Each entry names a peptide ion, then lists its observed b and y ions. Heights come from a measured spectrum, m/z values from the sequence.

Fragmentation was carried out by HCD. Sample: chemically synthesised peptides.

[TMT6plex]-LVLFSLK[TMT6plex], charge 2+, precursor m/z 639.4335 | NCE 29
	836.544 | 100 y5
	442.323 | 88 b2
	343.254 | 81 b1
	723.460 | 81 y4
	935.613 | 75 y6
	555.407 | 73 b3
	576.392 | 61 y3
	702.475 | 33 b4
	376.276 | 25 y1
	902.591 | 18 b6
	489.360 | 17 y2
	789.507 | 17 b5

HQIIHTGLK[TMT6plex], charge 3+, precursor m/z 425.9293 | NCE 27
	376.276 | 100 y1
	546.381 | 87 y3
	647.429 | 60 y4
	315.180 | 53 b5(2+)
	492.293 | 47 b4
	365.703 | 33 b6(2+)
	266.125 | 27 b2
	394.214 | 27 b7(2+)
	489.360 | 27 y2
	392.748 | 20 y5(2+)
	569.861 | 20 y8(2+)
	379.209 | 13 b3
	505.832 | 13 y7(2+)
	629.352 | 7 b5

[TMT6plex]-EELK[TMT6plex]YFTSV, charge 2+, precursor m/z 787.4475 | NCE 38
	634.868 | 100 b6(2+)
	561.334 | 93 b5(2+)
	488.255 | 85 b2
	479.802 | 80 b4(2+)
	685.392 | 60 b7(2+)
	359.213 | 58 b1
	601.339 | 44 b3
	728.908 | 30 b8(2+)
	973.556 | 16 y6
	205.118 | 14 y2
	1086.640 | 14 y7
	1215.682 | 12 y8
	958.597 | 11 b4
	1121.661 | 5 b5
	306.166 | 4 y3
	118.086 | 2 y1
	1268.729 | 2 b6
	453.234 | 1 y4

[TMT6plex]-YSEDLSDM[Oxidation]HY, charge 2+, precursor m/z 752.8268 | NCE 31
	1039.478 | 100 b7
	724.335 | 50 b4
	319.140 | 33 y2
	1186.514 | 31 b8
	837.419 | 18 b5
	924.451 | 13 b6
	466.175 | 11 y3
	662.290 | 9 b9(2+)
	393.234 | 7 b1
	609.308 | 5 b3
	781.319 | 4 y6
	480.266 | 3 b2
	581.202 | 2 y4
	668.234 | 2 y5
	1112.420 | 2 y9

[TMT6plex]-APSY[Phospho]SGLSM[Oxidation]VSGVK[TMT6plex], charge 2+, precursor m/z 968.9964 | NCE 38
	301.207 | 100 b1
	376.276 | 54 y1
	619.398 | 38 y4
	532.366 | 28 y3
	718.466 | 13 y5
	475.344 | 9 y2
	985.459 | 8 b7
	872.375 | 7 b6
	485.292 | 6 b3
	815.354 | 4 b5
	818.896 | 4 y13(2+)
	952.534 | 4 y7
	398.260 | 3 b2
	728.322 | 3 b4
	865.501 | 2 y6
	1072.491 | 2 b8
	1122.639 | 2 y9
	1209.671 | 1 y10
	1219.527 | 1 b9

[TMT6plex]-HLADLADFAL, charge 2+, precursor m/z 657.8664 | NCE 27
	483.266 | 100 b7(2+)
	556.801 | 22 b8(2+)
	965.525 | 11 b7
	592.319 | 10 b9(2+)
	390.234 | 7 b5(2+)
	425.753 | 6 b6(2+)
	203.139 | 5 y2
	850.498 | 3 b6
	350.207 | 2 y3
	551.350 | 2 b3
	666.377 | 2 b4
	779.461 | 2 b5
	1112.594 | 2 b8
	132.102 | 1 y1

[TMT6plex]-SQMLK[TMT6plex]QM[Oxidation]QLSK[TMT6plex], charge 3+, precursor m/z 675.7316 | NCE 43
	376.276 | 100 y1
	445.261 | 100 b2
	463.308 | 96 y2
	576.301 | 89 b3
	317.202 | 71 b1
	587.855 | 57 b6(2+)
	689.385 | 57 b4
	523.825 | 47 b5(2+)
	576.392 | 44 y3
	704.450 | 25 y4
	1649.912 | 5 b10

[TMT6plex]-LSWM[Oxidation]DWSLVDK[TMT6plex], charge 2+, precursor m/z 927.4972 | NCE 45
	376.276 | 100 y1
	343.254 | 74 b1
	430.286 | 66 b2
	491.303 | 25 y2
	590.371 | 16 y3
	616.366 | 14 b3
	703.455 | 10 y4
	790.487 | 9 y5
	976.567 | 5 y6
	878.428 | 2 b5
	1091.593 | 2 y7